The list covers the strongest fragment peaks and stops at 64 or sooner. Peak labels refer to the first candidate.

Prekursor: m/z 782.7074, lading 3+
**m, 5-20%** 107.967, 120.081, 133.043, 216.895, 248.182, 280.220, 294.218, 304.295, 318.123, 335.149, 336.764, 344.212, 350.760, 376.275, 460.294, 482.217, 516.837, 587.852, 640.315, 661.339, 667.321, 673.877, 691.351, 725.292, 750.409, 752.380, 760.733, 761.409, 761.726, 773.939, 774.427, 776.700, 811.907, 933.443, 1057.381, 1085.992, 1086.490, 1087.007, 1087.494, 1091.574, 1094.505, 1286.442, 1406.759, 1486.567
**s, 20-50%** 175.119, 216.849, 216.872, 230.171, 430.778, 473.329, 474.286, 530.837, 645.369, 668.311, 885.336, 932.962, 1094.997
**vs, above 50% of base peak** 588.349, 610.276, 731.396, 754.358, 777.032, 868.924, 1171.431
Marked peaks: 588.349 (b6(2+)) | 610.276 (y4) | 777.032 (parent-NH3(3+)) | 868.924 (b11(2+)) | 731.396 (b9(2+)) | 1171.431 (y9) | 885.336 (y6) | 230.171 (tag ion) | 175.119 (y1) | 474.286 (b4(2+)) | 530.837 (b5(2+)) | 645.369 (b7(2+)) | 430.778 (b3(2+)) | 932.962 (b12(2+)) | 1286.442 (y10) | 1057.381 (y8) | 776.700 (parent-H2O(3+)) | 294.218 (b1(2+)) | 318.123 (y2-NH3) | 1086.490 (b14(2+)) | 120.081 (immonium F) | 725.292 (y5) | 1486.567 (y12) | 350.760 (b2(2+)) | 482.217 (y3) | 133.043 (immonium C(cam)) | 335.149 (y2) | 673.877 (b8(2+))
Candidate: [TMT6plex]-K[TMT6plex]LC[Carbamidomethyl]SLDNGDC[Carbamidomethyl]DQFC[Carbamidomethyl]R (99%)
Explained intensity: 58%
Bond coverage: 14 of 14
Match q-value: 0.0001
Organism: Rattus norvegicus

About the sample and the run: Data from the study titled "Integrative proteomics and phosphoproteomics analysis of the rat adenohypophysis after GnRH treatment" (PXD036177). The material is from Rattus norvegicus. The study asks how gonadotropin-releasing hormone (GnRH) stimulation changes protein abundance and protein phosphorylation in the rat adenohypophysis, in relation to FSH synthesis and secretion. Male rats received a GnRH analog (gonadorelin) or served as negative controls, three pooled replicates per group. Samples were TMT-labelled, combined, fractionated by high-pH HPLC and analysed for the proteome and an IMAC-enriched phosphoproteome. Recorded for this sample: material: adenohypophysis; multiplexed conditions: negative control and GnRH (gonadorelin) treated. Protein digestion was performed with trypsin. Data were collected with HCD fragmentation on Q Exactive HF.